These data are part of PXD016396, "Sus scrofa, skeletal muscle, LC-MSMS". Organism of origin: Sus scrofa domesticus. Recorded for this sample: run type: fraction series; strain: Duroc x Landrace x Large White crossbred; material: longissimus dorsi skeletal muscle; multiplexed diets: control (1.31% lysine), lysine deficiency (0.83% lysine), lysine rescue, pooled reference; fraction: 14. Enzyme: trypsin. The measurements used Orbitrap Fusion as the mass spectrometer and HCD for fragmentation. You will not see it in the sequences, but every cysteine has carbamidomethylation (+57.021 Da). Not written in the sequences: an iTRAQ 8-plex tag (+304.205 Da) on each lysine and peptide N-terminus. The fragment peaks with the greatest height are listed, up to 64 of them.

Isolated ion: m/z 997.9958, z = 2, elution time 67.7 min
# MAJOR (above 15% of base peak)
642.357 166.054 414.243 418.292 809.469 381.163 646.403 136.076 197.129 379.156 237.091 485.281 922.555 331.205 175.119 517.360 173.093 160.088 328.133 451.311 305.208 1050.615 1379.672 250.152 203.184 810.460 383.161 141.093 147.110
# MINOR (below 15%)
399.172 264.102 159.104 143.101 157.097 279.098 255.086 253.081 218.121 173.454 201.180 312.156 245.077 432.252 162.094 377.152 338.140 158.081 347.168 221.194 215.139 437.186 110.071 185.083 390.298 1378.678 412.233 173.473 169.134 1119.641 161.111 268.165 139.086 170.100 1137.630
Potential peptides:
* IVEYLQSYDEITAM[+15.9949] 0.99
PTMs: oxidation on M14; Calculated monoisotopic mass: 1993.9861 Da; Share of listed intensity explained: 32%; Bond coverage: 10 of 13; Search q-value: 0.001; Specificity: one end was not made by the enzyme; Order not shown by the fragments: Y8-I11
Peak labels:
ion	m/z
y(1)	166.054
b(1)	418.292
b(4)	809.469
b(3)	646.403
imm Y	136.076
y(2)	237.091
b(5)	922.555
b(2)	517.360
y(2)-CH4SO	173.093
b(6)	1050.615
y(3)	338.140
a(1)	390.298
b(7)-H2O	1119.641
b(7)	1137.630